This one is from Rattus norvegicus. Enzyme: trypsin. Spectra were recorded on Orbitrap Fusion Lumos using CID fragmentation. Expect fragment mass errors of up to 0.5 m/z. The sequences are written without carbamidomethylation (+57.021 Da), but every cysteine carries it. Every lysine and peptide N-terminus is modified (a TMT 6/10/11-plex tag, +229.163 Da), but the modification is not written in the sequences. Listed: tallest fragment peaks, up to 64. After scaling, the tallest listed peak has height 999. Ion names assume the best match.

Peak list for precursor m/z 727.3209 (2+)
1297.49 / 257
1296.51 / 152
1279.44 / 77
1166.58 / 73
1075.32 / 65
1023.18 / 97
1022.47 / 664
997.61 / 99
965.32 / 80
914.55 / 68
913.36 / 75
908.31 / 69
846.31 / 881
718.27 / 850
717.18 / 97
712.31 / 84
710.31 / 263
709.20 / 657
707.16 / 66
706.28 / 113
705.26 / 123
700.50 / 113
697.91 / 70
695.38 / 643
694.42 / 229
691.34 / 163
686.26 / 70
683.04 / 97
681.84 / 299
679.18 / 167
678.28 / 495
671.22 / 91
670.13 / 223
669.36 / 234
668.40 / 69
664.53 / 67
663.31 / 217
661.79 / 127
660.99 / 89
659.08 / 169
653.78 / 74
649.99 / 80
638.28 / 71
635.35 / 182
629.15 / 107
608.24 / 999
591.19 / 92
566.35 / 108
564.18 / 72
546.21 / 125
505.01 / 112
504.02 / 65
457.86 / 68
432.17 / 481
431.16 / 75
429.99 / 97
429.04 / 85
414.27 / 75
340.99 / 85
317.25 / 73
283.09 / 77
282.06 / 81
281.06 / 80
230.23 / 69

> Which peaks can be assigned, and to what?
y4 608.24
y7 908.31
y8 965.32
y9 1022.47
b1 317.25
b2 432.17
b4 546.21
b7 846.31
b9 1166.58
b10 1279.44
y4-NH3 591.19
y5-H2O 705.26
b2-H2O 414.27
precursor-H2O++ 718.27

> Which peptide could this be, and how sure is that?
SDGGGQDCCLR (prob. 99%)

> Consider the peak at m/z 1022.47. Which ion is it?
That's y9 at m/z 1022.47, in other words the last 9 residues (GGGQDCCLR), charge 1+.